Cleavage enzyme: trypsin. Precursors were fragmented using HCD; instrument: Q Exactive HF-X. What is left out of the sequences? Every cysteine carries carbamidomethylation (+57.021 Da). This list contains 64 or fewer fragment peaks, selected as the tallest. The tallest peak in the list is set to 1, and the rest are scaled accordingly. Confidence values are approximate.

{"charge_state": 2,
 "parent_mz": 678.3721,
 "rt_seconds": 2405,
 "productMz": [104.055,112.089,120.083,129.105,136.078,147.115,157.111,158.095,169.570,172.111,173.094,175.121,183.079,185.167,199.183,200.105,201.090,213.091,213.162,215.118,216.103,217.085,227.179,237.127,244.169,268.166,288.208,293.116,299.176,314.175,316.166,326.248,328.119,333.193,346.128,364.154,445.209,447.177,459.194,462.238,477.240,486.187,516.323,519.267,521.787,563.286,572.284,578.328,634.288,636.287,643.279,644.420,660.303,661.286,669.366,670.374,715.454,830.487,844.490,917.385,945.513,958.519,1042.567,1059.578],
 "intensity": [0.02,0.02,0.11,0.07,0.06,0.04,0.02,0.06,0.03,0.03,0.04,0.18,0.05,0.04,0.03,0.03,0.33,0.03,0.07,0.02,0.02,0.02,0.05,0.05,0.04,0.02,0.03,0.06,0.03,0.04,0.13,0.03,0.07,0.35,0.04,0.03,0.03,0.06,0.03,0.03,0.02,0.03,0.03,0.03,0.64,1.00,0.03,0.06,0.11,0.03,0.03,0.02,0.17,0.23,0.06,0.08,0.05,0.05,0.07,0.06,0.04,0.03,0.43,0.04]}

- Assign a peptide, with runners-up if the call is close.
  #1 EAIPDDAKEVLR (99%)

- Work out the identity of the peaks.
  {"112.089": "imm(R-NH3)", "157.111": "y1-H2O", "158.095": "y1-NH3", "173.094": "a2", "175.121": "y1", "183.079": "b2-H2O", "201.090": "b2", "288.208": "y2", "314.175": "b3", "328.119": "int. PDD", "516.323": "y4", "521.787": "y9(2+)", "578.328": "y10(2+)", "644.420": "y5", "669.366": "prec-H2O(2+)", "715.454": "y6", "830.487": "y7", "945.513": "y8", "1042.567": "y9"}

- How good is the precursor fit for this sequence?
  Error in ppm: +15.0 (calculated m/z 678.3619).

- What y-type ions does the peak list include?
  y1, y2, y4, y5, y6, y7, y8, y9 and y10.